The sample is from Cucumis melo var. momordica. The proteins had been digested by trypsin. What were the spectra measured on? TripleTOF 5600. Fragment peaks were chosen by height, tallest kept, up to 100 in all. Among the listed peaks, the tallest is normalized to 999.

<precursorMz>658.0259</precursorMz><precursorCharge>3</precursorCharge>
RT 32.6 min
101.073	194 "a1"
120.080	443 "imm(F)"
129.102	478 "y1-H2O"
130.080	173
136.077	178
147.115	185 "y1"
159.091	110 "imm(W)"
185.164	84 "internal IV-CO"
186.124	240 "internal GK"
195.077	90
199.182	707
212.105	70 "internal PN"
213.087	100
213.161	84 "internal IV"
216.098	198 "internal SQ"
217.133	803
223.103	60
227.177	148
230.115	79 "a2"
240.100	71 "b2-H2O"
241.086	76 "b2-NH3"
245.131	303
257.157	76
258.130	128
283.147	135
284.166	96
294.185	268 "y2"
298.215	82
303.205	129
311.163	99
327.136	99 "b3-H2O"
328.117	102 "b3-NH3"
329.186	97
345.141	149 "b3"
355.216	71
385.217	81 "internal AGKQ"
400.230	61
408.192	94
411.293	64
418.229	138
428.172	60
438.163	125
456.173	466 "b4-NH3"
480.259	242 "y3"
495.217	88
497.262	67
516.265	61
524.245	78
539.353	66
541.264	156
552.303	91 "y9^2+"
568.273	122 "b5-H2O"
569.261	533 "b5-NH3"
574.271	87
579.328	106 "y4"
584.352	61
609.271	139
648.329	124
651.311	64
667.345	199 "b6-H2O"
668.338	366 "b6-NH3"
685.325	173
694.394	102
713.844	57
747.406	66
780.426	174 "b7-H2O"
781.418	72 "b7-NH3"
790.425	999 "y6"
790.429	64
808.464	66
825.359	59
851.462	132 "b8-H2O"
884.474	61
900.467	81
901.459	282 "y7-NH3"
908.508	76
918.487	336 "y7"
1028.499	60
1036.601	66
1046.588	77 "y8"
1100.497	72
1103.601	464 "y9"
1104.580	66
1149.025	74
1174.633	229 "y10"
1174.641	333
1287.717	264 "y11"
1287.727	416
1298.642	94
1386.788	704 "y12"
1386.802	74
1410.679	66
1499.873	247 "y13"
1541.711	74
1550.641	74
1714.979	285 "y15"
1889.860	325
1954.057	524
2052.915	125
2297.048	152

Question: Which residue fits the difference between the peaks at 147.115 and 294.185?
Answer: The step is 147.070; phenylalanine (F) has residue mass 147.068 and matches it.

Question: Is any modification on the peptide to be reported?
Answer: The answer is no.

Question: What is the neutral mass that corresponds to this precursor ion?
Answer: Computed: 1971.056 Da. Method: (m/z − 1.00728) × 3.

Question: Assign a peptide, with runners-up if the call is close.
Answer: QESQIVLAGKQPNVWFK
Assignment confidence: near certain
Also possible: -

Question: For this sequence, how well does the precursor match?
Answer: That is an error of -1.0 ppm, since the calculated m/z is 658.0265.

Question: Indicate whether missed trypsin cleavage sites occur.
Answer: 1, namely after K10.